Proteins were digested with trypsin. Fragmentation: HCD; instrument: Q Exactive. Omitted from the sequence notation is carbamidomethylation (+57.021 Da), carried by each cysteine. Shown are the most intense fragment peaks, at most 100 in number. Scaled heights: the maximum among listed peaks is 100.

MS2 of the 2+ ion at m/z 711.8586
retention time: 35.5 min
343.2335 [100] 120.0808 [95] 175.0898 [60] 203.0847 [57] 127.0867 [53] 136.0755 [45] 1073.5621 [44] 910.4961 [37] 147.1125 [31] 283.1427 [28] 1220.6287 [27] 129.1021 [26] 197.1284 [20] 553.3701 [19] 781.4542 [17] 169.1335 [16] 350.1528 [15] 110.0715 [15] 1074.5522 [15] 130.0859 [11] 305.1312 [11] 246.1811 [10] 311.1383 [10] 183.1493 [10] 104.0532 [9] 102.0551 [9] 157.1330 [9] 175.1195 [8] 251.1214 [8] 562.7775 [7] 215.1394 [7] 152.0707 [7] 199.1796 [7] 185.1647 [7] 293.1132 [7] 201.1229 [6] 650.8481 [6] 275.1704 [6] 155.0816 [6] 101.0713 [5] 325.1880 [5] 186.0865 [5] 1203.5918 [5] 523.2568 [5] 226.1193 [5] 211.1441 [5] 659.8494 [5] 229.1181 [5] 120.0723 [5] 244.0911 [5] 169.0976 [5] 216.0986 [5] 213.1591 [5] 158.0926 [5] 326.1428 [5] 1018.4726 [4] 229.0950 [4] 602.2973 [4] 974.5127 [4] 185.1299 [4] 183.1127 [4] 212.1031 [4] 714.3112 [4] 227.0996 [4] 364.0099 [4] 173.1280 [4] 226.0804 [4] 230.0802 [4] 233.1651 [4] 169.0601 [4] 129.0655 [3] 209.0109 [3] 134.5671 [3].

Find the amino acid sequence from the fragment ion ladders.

Precursor at m/z 711.8586 and 2+, hence neutral mass 1421.703 Da.

y ions: C-terminus first, starting mass water plus a proton (19.018):
y1 147.1125: +128.0947 = K
y2 246.1811: +99.0686 = V
y3 343.2335: +97.0524 = P
y5 553.3701: +210.1366 = maybe L/I + P; order not shown
y7 781.4542: +228.0841 = maybe M + P, or N + N; order not shown
y8 910.4961: +129.0419 = E
y9 1073.5621: +163.0660 = Y
y10 1220.6287: +147.0666 = F
From the final y ion to the full peptide (MH+): 202.08 = maybe A + M, or T + T; order not shown

b series | from N-terminus | start H+ (1.007):
b2 203.0847: +202.0774 = maybe A + M, or D + S, or T + T; order not shown
b3 350.1528: +147.0681 = F

From these steps alone: [202.0774 Da]FYE[228.0841 Da][210.1366 Da]PVK.

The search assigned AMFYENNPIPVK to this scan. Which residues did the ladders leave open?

202.0774 = AM (calculated 202.078)
228.0841 = NN (calculated 228.086)
210.1366 = PI (calculated 210.137)
Whole peptide: calculated 1421.701 Da, measured 1421.703.

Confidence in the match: very high
Assignments:
* 147.1125 = y1
* 246.1811 = y2
* 343.2335 = y3
* 553.3701 = y5
* 781.4542 = y7
* 910.4961 = y8
* 1073.5621 = y9
* 1220.6287 = y10
* 203.0847 = b2
* 350.1528 = b3
* 129.1021 = y1-H2O
* 130.0859 = y1-NH3
* 1203.5918 = y10-NH3
* 175.0898 = a2
* 169.1335 = int PV-CO
* 183.1493 = int PI-CO
* 197.1284 = int PV
* 211.1441 = int PI
* 212.1031 = int NP
* 216.0986 = int EN-CO
* 226.0804 = int EN-H2O
* 229.0950 = int NN
* 244.0911 = int EN
* 283.1427 = int FY-CO
* 293.1132 = int YE
* 311.1383 = int FY
* 325.1880 = int NPI
* 326.1428 = int NNP
* 102.0551 = imm(E)
* 104.0532 = imm(M)
* 120.0808 = imm(F)
* 136.0755 = imm(Y)